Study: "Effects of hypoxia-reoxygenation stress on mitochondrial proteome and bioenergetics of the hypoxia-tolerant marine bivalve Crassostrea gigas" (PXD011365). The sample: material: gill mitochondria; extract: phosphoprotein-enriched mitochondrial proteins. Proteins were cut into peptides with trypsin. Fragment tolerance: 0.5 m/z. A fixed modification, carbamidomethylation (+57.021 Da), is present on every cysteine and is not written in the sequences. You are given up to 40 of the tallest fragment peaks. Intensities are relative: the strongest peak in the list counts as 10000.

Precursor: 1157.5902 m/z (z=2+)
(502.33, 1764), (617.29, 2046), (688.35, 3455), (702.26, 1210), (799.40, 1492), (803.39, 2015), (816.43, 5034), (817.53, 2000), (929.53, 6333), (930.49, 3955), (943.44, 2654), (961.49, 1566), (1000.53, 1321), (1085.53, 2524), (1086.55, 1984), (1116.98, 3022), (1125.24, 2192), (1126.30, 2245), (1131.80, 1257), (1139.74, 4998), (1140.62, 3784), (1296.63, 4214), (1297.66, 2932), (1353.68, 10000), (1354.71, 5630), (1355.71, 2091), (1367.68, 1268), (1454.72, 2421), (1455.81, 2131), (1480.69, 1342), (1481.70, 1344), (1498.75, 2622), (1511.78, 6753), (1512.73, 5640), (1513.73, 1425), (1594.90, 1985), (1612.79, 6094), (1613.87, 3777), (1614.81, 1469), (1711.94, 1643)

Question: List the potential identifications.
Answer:
  GVDLAM[+15.9949]VTGTGPNGVIQADDVLR, probability 99%

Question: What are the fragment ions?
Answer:
  502.33 y4
  617.29 y5
  688.35 y6
  702.26 b7
  799.40 y7-NH3
  803.39 b8
  816.43 y7
  817.53 y7 13C
  929.53 y8
  930.49 y8 13C
  943.44 b10-H2O
  961.49 b10
  1000.53 b11-H2O
  1085.53 y10
  1086.55 y10 13C
  1296.63 y12
  1297.66 y12 13C
  1353.68 y13
  1354.71 y13 13C
  1367.68 b15-H2O
  1454.72 y14
  1455.81 y14 13C
  1480.69 b16-H2O
  1481.70 b16-NH3
  1498.75 b16
  1511.78 y15
  1512.73 y15 13C
  1612.79 y16
  1613.87 y16 13C
  1711.94 y17

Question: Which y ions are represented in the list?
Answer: y4, y5, y6, y7, y8, y10, y12, y13, y14, y15, y16 and y17.

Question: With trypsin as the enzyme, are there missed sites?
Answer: It has none.

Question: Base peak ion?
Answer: m/z 1353.68, ion y13, the last 13 residues (GPNGVIQADDVLR), charge 1+.

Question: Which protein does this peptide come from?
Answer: Acetyltransferase component of pyruvate dehydrogenase complex (A0A8W8MV80), residues 274 to 296; number of other genes with the same peptide: 2.